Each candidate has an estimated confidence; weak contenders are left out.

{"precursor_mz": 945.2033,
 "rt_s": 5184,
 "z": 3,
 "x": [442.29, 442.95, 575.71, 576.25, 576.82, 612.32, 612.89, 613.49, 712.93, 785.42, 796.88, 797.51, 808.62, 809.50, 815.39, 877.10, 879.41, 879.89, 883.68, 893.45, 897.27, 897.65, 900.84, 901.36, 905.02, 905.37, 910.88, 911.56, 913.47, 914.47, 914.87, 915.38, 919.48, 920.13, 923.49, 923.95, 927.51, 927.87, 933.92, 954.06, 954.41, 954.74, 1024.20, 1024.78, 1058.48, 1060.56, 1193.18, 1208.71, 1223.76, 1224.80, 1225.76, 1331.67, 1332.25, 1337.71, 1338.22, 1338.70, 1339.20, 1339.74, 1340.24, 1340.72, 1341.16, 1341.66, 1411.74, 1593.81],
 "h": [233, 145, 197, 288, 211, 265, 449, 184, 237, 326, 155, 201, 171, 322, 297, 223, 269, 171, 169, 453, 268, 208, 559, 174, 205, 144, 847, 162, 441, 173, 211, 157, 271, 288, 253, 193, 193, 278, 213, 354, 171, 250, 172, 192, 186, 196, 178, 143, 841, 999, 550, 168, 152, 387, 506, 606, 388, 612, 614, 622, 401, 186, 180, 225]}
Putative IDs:
* (+304.21)-NEFLMGTALESLPQDK(+304.21)K(+304.21) (good, 90%)
Molecular formula: C108[13C]21H212N24[15N]6O37S
Explained intensity: 9%
Organism: Streptomyces formicae
Observed mass: 2832.588 Da
Order not shown by the fragments: N1-L4, M5-G6, T7-L12, P13-D15
Annotated peaks: 442.29 -> y2++, 796.88 -> b12-H2O++, 808.62 -> b4, 883.68 -> y2, 919.48 -> y11++, 1223.76 -> y5

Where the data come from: The sample derives from Streptomyces formicae. Recorded for this sample: material: whole-cell biomass; medium: SFM agar; time: 5 days growth. Digestion was done with trypsin. Spectra were acquired by CID fragmentation; the instrument was Orbitrap Eclipse. Fragment m/z values are accurate only to about 0.5.